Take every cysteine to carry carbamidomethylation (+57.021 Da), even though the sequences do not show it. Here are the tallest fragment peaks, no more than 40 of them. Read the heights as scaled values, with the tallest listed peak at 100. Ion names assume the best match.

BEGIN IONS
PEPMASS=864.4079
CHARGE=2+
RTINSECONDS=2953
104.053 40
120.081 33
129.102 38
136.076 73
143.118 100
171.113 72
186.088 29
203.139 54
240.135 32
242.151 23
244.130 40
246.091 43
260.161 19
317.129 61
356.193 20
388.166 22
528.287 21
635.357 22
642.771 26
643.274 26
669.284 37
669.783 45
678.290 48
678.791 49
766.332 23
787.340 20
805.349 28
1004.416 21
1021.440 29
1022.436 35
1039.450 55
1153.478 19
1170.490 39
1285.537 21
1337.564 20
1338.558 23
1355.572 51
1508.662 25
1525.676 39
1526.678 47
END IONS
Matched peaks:
203.14	y2
260.16	y3
805.35	b7
1039.45	b9
1170.49	b10
642.77	b11++
1355.57	b12
678.29	b12++
1525.68	b14
242.15	y3-H2O
240.14	b2-H2O
787.34	b7-H2O
1021.44	b9-H2O
1337.56	b12-H2O
669.28	b12-H2O++
669.78	b12-NH3++
1508.66	b14-NH3
143.12	internal LG-CO
171.11	internal LG
186.09	internal NA
246.09	internal MN
317.13	internal AMN
356.19	internal NALG
388.17	internal AMNA
104.05	imm. M
120.08	imm. F
136.08	imm. Y
643.27	b11++ isotope
678.79	b12++ isotope
1022.44	b9-H2O isotope
1338.56	b12-H2O isotope
1526.68	b14 isotope
Matches:
1) EKNNFGDYAMNALGIA (high)
Formula: C75H114N20O25S; Calculated mass: 1726.7985 Da; Share of listed intensity explained: 86%; Bond coverage: 7 of 15; Protein match: Microbial anti-inflammatory molecule (FAEPRAA2165_01342, C7H4X2); Taxon: Faecalibacterium duncaniae

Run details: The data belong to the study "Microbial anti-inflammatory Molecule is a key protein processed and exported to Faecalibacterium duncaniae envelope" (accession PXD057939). The sample derives from Faecalibacterium duncaniae. The study characterises the localisation and processing of the anti-inflammatory protein MAM in Faecalibacterium duncaniae A2-165. Culture supernatant peptides were sampled across growth (6, 9, 18, 25 h; four replicate cultures), and envelope and cytoplasmic fractions and a LiCl surface extract were profiled by proteomics. Supernatant peptides: Oasis HLB solid-phase extraction, 10 kDa filtrate. Envelope/cytoplasm fractions: short SDS-PAGE, in-gel trypsin digestion. Nano C18 RP LC, Orbitrap Fusion Lumos, positive mode, data-dependent HCD. Sample details: strain: A2-165; medium: BHIS-GAC (brain heart infusion, yeast extract, glucose, acetate, cysteine); material: culture supernatant; extract: Oasis HLB solid-phase extraction, 10 kDa filtrate (peptides); time: 25 h (late stationary phase). There was no protease digestion in this experiment. The peptide ions were fragmented by HCD; the mass spectrometer was Orbitrap Fusion Lumos.